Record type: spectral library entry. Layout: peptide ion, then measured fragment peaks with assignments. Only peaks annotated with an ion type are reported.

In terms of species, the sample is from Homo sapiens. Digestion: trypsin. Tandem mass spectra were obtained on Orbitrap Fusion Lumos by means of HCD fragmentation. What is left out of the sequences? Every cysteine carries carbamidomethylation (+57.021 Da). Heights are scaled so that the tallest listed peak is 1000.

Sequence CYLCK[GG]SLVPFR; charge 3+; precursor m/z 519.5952
m/z 133.043 intensiteit 59 a1
m/z 136.075 intensiteit 119 Imm-Y
m/z 175.119 intensiteit 142 y1
m/z 210.123 intensiteit 66 y3 2+
m/z 296.106 intensiteit 340 a2
m/z 322.187 intensiteit 53 y2
m/z 324.101 intensiteit 210 b2
m/z 402.214 intensiteit 80 y3-NH3
m/z 419.240 intensiteit 1000 y3
m/z 437.186 intensiteit 146 b3
m/z 597.214 intensiteit 58 b4
m/z 631.394 intensiteit 271 y5
m/z 718.424 intensiteit 304 y6
Assignment confidence: 0.99

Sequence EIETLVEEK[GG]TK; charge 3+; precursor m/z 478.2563
m/z 129.102 intensiteit 341 y1-H2O
m/z 147.113 intensiteit 207 y1
m/z 215.139 intensiteit 435 a2
m/z 248.160 intensiteit 228 y2
m/z 354.171 intensiteit 186 b3-H2O
m/z 455.209 intensiteit 229 b4-H2O
m/z 490.302 intensiteit 246 y3
m/z 619.338 intensiteit 341 y4
m/z 748.385 intensiteit 1000 y5
m/z 847.451 intensiteit 562 y6
Assignment confidence: 0.99